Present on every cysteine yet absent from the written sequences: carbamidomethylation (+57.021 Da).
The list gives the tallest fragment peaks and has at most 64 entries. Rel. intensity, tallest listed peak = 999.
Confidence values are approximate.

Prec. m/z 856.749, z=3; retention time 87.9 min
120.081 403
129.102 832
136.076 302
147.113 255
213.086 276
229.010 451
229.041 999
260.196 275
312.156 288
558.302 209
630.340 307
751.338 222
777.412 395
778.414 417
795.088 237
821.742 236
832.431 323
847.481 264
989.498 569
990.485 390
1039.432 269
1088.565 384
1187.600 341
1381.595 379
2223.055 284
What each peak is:
- y(1) +K, 147.113
- y(2) +L, 260.196
- y(7), 832.431
- y(11), 1381.595
- b(6), 630.340
- b(7) +F, 777.412
- b(9) +PD, 989.498
- b(10) +V, 1088.565
- y(1)-H2O, 129.102
- internal PDV, 312.156
- imm F, 120.081
What it could be:
  KDVSSLFPDVVNCM[Oxidation]QTDNLELK [90%]
Elemental formula: C109H178N28O39S2
Explained intensity: 47%
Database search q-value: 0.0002
Neutral mass: 2567.225 Da
Order taken from the database: K1-L6, P8-D9, N12-Q15, T16-E20

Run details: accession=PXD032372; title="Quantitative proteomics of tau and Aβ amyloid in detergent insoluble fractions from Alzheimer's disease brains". The sample was prepared from Homo sapiens. Recorded for this sample: material: frontal cortex; clinical group: Alzheimer's disease. Protein digestion was performed with Lys-N. For these measurements the instrument was Orbitrap Eclipse and fragmentation was done by HCD.